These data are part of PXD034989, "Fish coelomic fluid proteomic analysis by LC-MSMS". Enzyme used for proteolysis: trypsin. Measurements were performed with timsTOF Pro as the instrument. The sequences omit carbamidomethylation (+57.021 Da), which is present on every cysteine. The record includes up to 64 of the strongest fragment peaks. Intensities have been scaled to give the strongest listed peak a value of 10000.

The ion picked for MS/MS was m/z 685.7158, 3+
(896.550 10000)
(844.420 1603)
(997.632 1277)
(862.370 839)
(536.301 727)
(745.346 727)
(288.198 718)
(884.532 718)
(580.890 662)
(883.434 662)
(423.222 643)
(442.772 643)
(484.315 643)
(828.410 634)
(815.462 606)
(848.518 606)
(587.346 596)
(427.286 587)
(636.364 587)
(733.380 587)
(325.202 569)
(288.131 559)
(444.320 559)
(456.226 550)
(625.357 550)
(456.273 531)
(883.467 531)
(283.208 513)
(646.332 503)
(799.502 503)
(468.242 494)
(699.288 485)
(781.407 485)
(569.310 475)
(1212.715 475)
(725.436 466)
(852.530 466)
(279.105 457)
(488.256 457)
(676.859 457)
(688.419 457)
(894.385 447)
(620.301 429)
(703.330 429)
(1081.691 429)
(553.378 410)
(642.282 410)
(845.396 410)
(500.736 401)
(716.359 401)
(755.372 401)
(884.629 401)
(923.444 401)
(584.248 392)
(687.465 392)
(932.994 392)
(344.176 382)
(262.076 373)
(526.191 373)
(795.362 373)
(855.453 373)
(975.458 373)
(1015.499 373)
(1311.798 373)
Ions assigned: {"288.198": "y2", "456.226": "internal-PQVM", "569.310": "internal-PQVML", "587.346": "y5", "745.346": "b6", "799.502": "y7", "844.420": "b7", "896.550": "y8", "975.458": "b8"}
Top candidate: IYQDPQVMLAPLVDIALR - 90%
Chemical formula: C94H155N23O26S
Theoretical neutral mass: 2054.1234 Da
Error: +1.0 ppm
Backbone bonds with an ion: 7 of 17
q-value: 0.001
Measured neutral mass: 2054.126 Da